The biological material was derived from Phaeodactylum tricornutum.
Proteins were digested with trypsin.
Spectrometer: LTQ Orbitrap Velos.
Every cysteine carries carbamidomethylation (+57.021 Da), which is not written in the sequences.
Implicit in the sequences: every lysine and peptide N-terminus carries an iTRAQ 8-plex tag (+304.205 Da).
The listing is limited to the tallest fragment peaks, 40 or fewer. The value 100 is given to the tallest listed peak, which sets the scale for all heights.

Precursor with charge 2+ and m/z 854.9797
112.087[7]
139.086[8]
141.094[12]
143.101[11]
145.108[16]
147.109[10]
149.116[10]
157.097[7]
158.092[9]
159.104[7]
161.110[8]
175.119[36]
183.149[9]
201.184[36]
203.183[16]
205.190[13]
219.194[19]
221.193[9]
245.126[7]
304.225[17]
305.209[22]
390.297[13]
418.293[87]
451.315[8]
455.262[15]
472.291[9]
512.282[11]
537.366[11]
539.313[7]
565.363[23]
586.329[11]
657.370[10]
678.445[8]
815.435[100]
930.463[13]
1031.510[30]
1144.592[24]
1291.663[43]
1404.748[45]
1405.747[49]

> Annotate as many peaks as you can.
175.119 [y1], 472.291 [y4], 586.329 [y6], 657.370 [y7], 815.435 [y9], 930.463 [y10], 1031.510 [y11], 1144.592 [y12], 1291.663 [y13], 418.293 [b1], 565.363 [b2], 678.445 [b3], 158.092 [y1-NH3], 245.126 [y2-NH3], 455.262 [y4-NH3], 512.282 [y5-NH3], 390.297 [a1], 537.366 [a2], 112.087 [immonium R-NH3]

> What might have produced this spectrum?
- LFLTDGTAGGPLSR, probability 99%

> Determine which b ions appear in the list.
b1, b2 and b3.

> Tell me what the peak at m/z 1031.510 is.
The annotation at m/z 1031.510 is y11, which stands for the last 11 residues (TDGTAGGPLSR), charge 1+.

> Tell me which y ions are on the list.
y1, y4, y6, y7, y9, y10, y11, y12 and y13.